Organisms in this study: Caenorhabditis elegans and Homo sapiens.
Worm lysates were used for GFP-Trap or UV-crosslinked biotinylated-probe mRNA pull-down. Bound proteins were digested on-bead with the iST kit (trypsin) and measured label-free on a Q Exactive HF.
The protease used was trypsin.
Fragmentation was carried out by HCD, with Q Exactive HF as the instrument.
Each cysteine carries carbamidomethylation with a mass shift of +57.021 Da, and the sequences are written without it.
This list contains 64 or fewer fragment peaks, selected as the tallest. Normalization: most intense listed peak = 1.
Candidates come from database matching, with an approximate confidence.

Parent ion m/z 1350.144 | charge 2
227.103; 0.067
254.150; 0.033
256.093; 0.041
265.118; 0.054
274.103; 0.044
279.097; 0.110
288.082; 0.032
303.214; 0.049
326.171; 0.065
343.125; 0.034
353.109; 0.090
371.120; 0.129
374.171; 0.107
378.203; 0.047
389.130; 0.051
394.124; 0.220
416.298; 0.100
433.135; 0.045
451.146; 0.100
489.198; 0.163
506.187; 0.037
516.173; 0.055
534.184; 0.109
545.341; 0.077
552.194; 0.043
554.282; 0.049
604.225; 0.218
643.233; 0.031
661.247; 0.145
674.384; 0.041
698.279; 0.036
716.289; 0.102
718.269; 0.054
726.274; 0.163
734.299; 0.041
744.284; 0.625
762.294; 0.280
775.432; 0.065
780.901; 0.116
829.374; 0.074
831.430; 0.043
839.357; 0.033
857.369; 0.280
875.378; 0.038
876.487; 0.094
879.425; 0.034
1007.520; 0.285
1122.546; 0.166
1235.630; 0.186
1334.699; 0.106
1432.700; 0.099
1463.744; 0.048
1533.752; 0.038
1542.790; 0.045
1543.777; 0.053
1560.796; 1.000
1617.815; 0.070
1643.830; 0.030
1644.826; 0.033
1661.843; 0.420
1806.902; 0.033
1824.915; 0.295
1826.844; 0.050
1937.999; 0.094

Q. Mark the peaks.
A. 303.214 y2, 416.298 y3, 545.341 y4, 674.384 y5, 775.432 y6, 876.487 y7, 1007.520 y8, 1122.546 y9, 1235.630 y10, 1334.699 y11, 1463.744 y12, 1560.796 y13, 780.901 y13²⁺, 1661.843 y14, 831.430 y14²⁺, 1824.915 y15, 1937.999 y16, 374.171 b3, 489.198 b4, 604.225 b5, 661.247 b6, 762.294 b7, 875.378 b8, 1542.790 y13-H2O, 1543.777 y13-NH3, 1643.830 y14-H2O, 1644.826 y14-NH3, 1806.902 y15-H2O, 643.233 b6-H2O, 744.284 b7-H2O, 857.369 b8-H2O, 734.299 a7, 227.103 internal PE, 256.093 internal DGT-H2O, 265.118 internal YT, 274.103 internal DGT, 279.097 internal YD, 288.082 internal DDG, 326.171 internal PEV, 378.203 internal TLY, 389.130 internal DDGT, 394.124 internal YDD, 451.146 internal YDDG, 554.282 internal PEVLD

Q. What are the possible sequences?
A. (pyro)-QVYDDGTLYTPEVLDMTTEELRK [very strong, 99%]

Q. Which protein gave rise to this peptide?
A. Large ribosomal subunit protein uL10 (rplp-0, Q93572, Caenorhabditis elegans), residues 191 to 213.

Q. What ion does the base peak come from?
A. The ion y13 accounts for m/z 1560.796: the last 13 residues (PEVLDMTTEELRK), charge 1+.

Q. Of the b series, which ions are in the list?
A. b3, b4, b5, b6, b7 and b8.